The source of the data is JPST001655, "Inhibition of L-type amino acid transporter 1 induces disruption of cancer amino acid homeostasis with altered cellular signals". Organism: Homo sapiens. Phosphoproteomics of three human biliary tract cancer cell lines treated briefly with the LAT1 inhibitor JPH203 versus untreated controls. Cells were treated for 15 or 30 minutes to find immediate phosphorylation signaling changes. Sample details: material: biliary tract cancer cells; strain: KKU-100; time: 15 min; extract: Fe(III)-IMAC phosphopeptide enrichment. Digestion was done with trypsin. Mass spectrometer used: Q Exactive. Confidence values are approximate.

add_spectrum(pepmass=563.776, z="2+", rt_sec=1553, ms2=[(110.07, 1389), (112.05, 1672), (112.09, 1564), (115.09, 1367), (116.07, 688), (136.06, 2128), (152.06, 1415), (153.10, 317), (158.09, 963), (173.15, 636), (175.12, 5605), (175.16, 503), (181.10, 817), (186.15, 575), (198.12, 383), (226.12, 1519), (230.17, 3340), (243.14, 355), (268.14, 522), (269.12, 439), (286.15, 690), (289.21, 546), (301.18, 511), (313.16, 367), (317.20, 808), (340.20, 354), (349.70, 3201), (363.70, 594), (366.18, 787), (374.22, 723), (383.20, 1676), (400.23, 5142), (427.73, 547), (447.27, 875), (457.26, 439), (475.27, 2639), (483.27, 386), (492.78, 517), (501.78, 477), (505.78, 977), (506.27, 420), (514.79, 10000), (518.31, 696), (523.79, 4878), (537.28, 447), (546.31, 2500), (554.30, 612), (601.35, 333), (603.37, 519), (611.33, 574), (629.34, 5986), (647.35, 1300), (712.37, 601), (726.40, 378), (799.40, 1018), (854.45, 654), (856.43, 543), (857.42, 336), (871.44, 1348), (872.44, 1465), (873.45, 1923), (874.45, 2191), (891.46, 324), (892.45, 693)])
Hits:
* [TMT6plex]-SGTAT[Phospho]PQR 0.99
Modified residues: a TMT 6/10/11-plex tag on the N-terminus and phosphorylation on T5
Molecular formula: C40[13C]4H77N13[15N]O18P
Source protein: 5'-AMP-activated protein kinase catalytic subunit alpha-1 (PRKAA1, Q13131)
Residues: 486-493
Precursor neutral mass: 1125.537 Da
Order not fixed by the main ion series: P6-Q7
Peaks accounted for: 175.12: y1+; 400.23: y3+; 317.20: b1+; 374.22: b2+; 475.27: b3+; 546.31: b4+; 158.09: y1-NH3+; 286.15: y2-NH3+; 383.20: y3-NH3+; 483.27: y4-H3PO4+; 554.30: y5-H3PO4+; 712.37: y7-H3PO4+; 457.26: b3-H2O+; 629.34: b5-H3PO4+; 726.40: b6-H3PO4+; 854.45: b7-H3PO4+; 289.21: a1+; 447.27: a3+; 518.31: a4+; 514.79: p-H3PO4++; 198.12: int. PQ-CO; 226.12: int. PQ; 112.09: imm R-NH3; 230.17: cleaved tag